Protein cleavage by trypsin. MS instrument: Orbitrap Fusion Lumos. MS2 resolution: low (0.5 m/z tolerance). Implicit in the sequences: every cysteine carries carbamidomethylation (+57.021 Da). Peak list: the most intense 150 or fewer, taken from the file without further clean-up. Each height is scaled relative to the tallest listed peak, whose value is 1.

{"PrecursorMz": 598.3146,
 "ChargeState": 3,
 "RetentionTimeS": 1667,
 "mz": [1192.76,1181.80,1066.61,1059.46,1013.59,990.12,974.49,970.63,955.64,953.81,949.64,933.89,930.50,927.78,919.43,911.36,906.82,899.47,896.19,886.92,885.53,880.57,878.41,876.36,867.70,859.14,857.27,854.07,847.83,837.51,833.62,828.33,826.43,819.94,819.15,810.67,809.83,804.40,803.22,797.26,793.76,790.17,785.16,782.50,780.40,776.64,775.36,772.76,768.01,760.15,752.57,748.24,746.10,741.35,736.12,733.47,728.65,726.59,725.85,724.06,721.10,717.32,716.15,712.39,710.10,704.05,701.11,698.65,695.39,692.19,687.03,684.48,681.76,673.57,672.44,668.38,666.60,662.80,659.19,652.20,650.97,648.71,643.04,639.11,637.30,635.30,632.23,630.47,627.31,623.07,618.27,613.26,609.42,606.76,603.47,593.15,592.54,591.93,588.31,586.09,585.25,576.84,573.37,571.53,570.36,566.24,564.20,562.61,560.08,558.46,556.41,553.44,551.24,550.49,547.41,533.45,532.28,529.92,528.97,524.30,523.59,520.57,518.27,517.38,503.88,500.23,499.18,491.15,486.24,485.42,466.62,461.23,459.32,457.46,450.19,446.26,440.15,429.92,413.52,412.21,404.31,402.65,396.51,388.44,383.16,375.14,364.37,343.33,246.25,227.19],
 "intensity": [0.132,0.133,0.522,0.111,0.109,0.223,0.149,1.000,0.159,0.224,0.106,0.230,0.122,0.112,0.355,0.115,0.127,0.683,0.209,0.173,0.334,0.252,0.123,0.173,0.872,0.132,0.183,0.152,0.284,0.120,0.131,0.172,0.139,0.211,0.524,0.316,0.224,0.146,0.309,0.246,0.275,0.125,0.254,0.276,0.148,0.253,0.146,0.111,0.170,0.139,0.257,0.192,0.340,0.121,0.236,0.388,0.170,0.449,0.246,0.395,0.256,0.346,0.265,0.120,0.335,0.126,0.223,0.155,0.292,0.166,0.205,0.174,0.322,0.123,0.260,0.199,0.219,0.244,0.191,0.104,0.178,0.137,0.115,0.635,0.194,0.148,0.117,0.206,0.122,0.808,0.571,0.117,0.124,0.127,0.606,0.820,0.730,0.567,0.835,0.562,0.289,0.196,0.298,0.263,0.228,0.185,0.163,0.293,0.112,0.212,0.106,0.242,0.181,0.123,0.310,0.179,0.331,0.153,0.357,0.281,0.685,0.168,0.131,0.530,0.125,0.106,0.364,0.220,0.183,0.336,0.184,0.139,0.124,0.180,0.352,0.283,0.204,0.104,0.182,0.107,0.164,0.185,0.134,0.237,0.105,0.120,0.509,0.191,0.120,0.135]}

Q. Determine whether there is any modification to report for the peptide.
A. Modifications to report: none.

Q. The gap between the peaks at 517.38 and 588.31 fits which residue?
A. The gap equals 70.93 and corresponds to alanine (A), which has a residue mass of 71.04.

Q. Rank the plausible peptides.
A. RGELRDVSYEAITAGR, probability 99%

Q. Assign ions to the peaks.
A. 364.37 (b6++); 404.31 (y4+); 457.46 (b8++); 517.38 (y5+); 518.27 (y5+ isotope); 588.31 (y6+); 592.54 (precursor-H2O+++); 603.47 (b10++); 639.11 (b11++); 695.39 (b12++); 717.32 (y7+); 725.85 (y13++); 746.10 (b13++); 819.15 (y15++); 826.43 (b7+); 880.57 (y8+); 1066.61 (y10+)

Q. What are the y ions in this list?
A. y4, y5, y6, y7, y8, y10, y13 and y15.

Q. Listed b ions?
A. b6, b7, b8, b10, b11, b12 and b13.

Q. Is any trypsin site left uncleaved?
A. n = 2; after R1 and R5.